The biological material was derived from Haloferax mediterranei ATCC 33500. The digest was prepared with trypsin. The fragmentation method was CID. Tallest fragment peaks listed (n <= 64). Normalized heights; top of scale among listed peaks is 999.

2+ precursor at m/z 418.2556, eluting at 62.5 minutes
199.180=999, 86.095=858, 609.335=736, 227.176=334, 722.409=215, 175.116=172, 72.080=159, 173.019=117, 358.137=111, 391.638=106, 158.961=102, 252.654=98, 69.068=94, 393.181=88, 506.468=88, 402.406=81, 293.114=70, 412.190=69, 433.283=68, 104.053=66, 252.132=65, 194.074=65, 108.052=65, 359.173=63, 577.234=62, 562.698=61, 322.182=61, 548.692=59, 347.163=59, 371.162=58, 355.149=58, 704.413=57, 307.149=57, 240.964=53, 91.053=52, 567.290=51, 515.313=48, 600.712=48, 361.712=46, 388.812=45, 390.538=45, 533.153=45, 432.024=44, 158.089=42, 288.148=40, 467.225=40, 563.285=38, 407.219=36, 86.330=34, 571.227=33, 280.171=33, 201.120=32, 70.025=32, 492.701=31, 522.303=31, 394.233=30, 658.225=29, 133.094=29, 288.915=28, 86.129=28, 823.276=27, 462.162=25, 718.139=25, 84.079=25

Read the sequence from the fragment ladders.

Neutral mass 834.497 Da (precursor m/z 418.2556, 2+).

Reading the y ions from the C-terminus, with water plus a proton (19.018) as the start:
y1 175.116: +156.098 = R
y2 322.182: +147.066 = F
y4 522.303: +200.121 = tentatively L/I + S, or T + V, order unknown
y5 609.335: +87.032 = S
y6 722.409: +113.074 = L/I
From: last y ion; to: whole peptide (MH+); difference: 113.09 = L/I

What the steps support is LLS[gap 200.121]FR; they leave the rest open. L is written for L/I.

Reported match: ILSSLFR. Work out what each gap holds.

200.121 = SL (calculated 200.116)
Total: 834.496 Da calculated, 834.497 Da from the precursor.

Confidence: strong, 95%
Ions assigned: 175.116 y1, 322.182 y2, 522.303 y4, 609.335 y5, 722.409 y6, 361.712 y6^2, 227.176 b2, 252.654 y4-H2O^2, 704.413 y6-H2O, 199.180 a2, 201.120 internal LS, 86.095 imm. L/I